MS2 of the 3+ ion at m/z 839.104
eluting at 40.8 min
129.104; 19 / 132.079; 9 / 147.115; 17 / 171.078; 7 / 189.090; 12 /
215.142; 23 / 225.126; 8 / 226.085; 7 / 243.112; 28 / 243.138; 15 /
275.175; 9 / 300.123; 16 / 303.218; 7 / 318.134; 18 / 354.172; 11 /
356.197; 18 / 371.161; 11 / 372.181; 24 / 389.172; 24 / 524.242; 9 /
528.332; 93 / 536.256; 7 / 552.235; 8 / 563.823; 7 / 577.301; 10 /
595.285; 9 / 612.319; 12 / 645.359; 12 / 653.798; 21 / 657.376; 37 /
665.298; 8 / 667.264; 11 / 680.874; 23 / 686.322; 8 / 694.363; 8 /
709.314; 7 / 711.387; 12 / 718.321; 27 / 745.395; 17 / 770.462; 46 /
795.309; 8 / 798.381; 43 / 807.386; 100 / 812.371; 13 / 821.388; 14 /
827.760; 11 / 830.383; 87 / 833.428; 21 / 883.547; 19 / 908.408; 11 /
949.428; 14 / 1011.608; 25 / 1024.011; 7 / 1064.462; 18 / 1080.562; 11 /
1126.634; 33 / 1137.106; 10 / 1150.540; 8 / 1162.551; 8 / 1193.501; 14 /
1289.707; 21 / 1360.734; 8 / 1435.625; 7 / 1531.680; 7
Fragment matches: y1 147.115, y5 577.301, y10 1162.551, y18²⁺ 1024.011, y19²⁺ 1080.562, y20²⁺ 1137.106, b2 243.112, b3 356.197, y1-H2O 129.104, b2-NH3 226.085, precursor-NH3³⁺ 833.428
Top candidate: NQLLDKAELAEKDNQLDNQSTK - 90%
Mods: none; Formula: C104H175N31O41; Matched intensity: 13%; Backbone bonds with an ion: 6 of 21; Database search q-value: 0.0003; Measured neutral mass: 2514.290 Da; Order taken from the database: N1-Q2, D5-K12, D13-D17, N18-T21
Probable co-eluting peptide: EIELEDHFENM(ox)GAK (2+), giving b2 243.138, y3 275.175, b3 372.181, y5 536.256, y6 665.298, y7 812.371, y8 949.428, y9 1064.462, y10 1193.501

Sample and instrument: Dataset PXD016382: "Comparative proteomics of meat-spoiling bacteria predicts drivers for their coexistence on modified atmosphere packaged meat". Sample conditions: material: bacterial cells; medium: meat simulation medium; time: exponential growth phase. The digesting enzyme was trypsin. Instrument and fragmentation method: Q Exactive HF-X, HCD.